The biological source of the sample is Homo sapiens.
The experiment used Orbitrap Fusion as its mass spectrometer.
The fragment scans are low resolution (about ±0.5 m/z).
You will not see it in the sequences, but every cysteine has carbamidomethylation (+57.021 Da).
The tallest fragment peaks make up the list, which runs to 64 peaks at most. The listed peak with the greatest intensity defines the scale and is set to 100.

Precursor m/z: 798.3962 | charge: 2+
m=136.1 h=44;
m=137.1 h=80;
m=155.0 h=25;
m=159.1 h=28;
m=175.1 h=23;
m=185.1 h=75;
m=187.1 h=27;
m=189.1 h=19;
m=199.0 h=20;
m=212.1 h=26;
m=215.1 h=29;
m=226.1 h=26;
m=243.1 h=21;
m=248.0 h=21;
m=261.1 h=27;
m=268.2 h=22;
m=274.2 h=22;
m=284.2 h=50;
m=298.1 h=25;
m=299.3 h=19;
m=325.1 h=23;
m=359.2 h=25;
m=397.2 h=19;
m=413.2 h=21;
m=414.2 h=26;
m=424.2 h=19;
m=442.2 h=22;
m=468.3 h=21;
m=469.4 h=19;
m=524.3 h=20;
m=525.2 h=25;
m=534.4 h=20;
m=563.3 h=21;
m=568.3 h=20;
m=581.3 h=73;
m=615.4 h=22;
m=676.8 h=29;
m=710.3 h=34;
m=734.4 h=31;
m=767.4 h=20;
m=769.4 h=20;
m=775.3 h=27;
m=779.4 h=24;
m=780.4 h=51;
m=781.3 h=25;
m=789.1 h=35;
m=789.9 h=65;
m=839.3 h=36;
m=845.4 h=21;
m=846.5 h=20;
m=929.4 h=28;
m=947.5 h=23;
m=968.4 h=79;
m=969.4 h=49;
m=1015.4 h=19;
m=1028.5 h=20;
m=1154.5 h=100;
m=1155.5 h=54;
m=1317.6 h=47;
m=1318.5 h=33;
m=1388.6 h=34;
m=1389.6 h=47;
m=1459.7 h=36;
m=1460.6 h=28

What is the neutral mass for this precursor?
The calculation (m/z − 1.00728) × 2 returns 1594.778 Da.

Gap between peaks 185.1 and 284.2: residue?
Subtraction gives 99.1, which matches the residue mass of valine (V) (99.1).

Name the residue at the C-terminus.
Residue: arginine (R).

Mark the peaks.
ion	m/z
y1	185.1
y2	284.2
y3	413.2
y5	581.3
y6	710.3
y7	839.3
y8	968.4
y9	1154.5
y10	1317.6
y11	1388.6
y12	1459.7
b4	442.2
b8	1015.4
y5-18	563.3
b3-18	261.1
b4-18	424.2
a4	414.2
p-18^2	789.1
Imm-Y	136.1
Imm-W	159.1
y8+i	969.4
y9+i	1155.5
y10+i	1318.5
y12+i	1460.6

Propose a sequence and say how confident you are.
- K(+8.01)AAYWEEEPAEVR(+10.01) [99%]

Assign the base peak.
The identity of the m/z 1154.5 peak is y9: the last 9 residues (WEEEPAEVR), charge 1+.

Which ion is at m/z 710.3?
The peak at m/z 710.3 belongs to y6, i.e. the last 6 residues (EPAEVR), charge 1+.